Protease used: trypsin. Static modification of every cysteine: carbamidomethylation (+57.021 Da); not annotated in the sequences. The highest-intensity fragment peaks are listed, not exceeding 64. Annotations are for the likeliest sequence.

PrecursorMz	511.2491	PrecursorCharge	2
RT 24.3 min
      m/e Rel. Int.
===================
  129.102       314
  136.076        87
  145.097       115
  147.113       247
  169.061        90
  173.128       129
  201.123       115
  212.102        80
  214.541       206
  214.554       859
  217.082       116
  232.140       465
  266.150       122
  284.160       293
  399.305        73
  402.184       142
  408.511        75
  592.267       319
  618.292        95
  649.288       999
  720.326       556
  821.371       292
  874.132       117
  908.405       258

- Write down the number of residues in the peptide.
  It contains 11 residues.

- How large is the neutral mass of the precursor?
  The calculation (m/z − 1.00728) × 2 returns 1020.484 Da.

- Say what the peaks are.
  y2+ +GR at 232.140, y6+ at 592.267, y7+ +G at 649.288, y8+ +A at 720.326, y9+ +T at 821.371, y10+ +S at 908.405, b2+ +LS at 201.123, y9-H2O++ at 402.184, b3-H2O+ at 284.160, a2+ at 173.128

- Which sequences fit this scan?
  LSTAGGTSDGR
Estimated probability: 99%
Alternatives: nothing close

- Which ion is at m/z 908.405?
  Assignment for m/z 908.405: y10+, i.e. the last 10 residues (STAGGTSDGR), charge 1+.

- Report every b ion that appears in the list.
  b2.